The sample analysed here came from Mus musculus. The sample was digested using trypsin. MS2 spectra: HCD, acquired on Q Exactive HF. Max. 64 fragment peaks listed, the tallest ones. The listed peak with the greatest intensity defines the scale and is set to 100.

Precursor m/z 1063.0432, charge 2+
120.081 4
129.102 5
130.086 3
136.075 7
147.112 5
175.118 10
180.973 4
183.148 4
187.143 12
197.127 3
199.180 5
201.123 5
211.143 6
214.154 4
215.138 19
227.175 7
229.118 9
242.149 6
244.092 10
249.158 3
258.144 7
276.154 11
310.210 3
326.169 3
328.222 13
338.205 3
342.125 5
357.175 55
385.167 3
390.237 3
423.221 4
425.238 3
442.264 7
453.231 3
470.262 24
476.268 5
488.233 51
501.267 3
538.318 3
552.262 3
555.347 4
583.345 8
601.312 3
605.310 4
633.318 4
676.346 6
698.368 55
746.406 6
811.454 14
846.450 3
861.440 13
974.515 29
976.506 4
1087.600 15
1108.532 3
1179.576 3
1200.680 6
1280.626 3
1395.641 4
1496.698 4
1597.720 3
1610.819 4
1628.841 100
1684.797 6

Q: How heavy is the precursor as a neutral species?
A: It is 2124.072 Da, since (m/z − 1.00728) × 2 gives that value.

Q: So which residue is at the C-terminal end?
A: Lysine [K].

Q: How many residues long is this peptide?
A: 20 amino acid residues.

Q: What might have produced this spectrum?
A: TILLSTTDTADFAVAESLEK
Confidence in the match: 99%
Also possible: none in contention

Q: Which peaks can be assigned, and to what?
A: F immonium at 120.081; y1-H2O at 129.102; y1-NH3 at 130.086; y1 at 147.112; a2 at 187.143; b2-H2O at 197.127; b2 at 215.138; y2-H2O at 258.144; y2 at 276.154; b3-H2O at 310.210; b3 at 328.222; y4 at 476.268; y5 at 605.310; y6 at 676.346; y8 at 846.450; y9-NH3 at 976.506; y10 at 1108.532; y11 at 1179.576; y12 at 1280.626; y13 at 1395.641; y14 at 1496.698; y16 at 1684.797

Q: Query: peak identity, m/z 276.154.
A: What appears at m/z 276.154 is y2, namely the last 2 residues (EK), charge 1+.

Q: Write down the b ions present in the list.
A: b2 and b3.

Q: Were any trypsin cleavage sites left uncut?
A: Zero.